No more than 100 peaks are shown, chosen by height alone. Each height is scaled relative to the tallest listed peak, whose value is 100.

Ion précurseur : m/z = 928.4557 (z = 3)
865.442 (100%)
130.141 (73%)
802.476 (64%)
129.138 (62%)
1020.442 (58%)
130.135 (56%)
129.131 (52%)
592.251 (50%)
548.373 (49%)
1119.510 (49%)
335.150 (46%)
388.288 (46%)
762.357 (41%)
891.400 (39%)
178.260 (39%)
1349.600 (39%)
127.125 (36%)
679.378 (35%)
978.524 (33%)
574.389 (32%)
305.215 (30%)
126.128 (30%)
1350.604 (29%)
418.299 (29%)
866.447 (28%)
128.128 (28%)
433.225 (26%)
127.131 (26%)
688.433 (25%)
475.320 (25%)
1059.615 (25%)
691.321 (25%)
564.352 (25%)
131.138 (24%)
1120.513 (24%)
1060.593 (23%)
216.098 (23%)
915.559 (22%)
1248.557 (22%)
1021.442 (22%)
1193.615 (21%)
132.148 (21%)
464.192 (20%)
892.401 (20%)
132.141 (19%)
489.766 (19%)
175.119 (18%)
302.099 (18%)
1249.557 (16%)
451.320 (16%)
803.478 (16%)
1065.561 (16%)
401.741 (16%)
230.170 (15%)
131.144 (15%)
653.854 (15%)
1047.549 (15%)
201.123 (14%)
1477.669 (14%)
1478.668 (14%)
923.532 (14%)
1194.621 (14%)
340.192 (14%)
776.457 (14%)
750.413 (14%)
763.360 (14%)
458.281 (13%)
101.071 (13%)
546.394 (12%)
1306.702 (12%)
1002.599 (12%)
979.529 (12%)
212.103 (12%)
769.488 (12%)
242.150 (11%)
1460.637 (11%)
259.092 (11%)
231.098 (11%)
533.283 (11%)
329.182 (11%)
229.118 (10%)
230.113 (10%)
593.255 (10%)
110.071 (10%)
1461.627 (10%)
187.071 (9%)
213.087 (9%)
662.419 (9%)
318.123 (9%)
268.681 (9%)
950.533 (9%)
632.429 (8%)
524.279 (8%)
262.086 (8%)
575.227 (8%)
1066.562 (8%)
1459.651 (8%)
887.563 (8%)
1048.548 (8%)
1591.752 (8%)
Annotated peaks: 175.119 y1, 335.150 y2, 464.192 y3, 592.251 y4, 691.321 y5, 762.357 y6, 891.400 y7, 1020.442 y8, 1119.510 y9, 1248.557 y10, 1349.600 y11, 1477.669 y12, 564.352 b2, 679.378 b3, 340.192 b3++, 750.413 b4, 865.442 b5, 433.225 b5++, 978.524 b6, 489.766 b6++, 1065.561 b7, 533.283 b7++, 1193.615 b8, 1306.702 b9, 653.854 b9++, 318.123 y2-NH3, 575.227 y4-NH3, 1459.651 y12-H2O, 1460.637 y12-NH3, 1047.549 b7-H2O, 524.279 b7-H2O++, 950.533 a6, 187.071 internal DA, 201.123 internal LS, 212.103 internal QT-H2O, 213.087 internal TE-H2O, 216.098 internal SQ, 229.118 internal DL, 230.113 internal QT, 231.098 internal TE, 242.150 internal QL, 259.092 internal EE, 302.099 internal DAD, 329.182 internal LSQ, 101.071 imm Q, 305.215 intact tag, 126.128 reporter, 127.125 reporter, 127.131 reporter, 128.128 reporter, 129.131 reporter, 129.138 reporter, 130.135 reporter, 130.141 reporter, 131.138 reporter, 131.144 reporter, 132.141 reporter, 132.148 reporter, 593.255 y4 iso1, 763.360 y6 iso1, 866.447 b5 iso1, 892.401 y7 iso1, 979.529 b6 iso1, 1021.442 y8 iso1, 1048.548 b7-H2O iso1, 1066.562 b7 iso1, 1120.513 y9 iso1, 1194.621 b8 iso1, 1249.557 y10 iso1, 1350.604 y11 iso1, 1478.668 y12 iso1
First choice: K(tmtpro)MDADLSQLQTEVEEAVQEC(cam)R
How sure: firm, 99%
Mods: a TMTpro tag on K1 and carbamidomethylation on C20
Monoisotopic mass: 2782.3438 Da
Share of listed intensity explained: 74%
Protein: Myosin-7 (Myh7, Q91Z83)
Position in protein: 1729-1749
Species: Mus musculus
Measured neutral mass: 2782.345 Da
Order not fixed by the main ion series: K1-M2

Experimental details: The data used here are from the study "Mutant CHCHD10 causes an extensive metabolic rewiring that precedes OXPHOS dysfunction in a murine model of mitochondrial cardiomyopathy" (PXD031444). organism=Mus musculus. The protease used was trypsin. Run on Orbitrap Fusion Lumos, fragmented with HCD.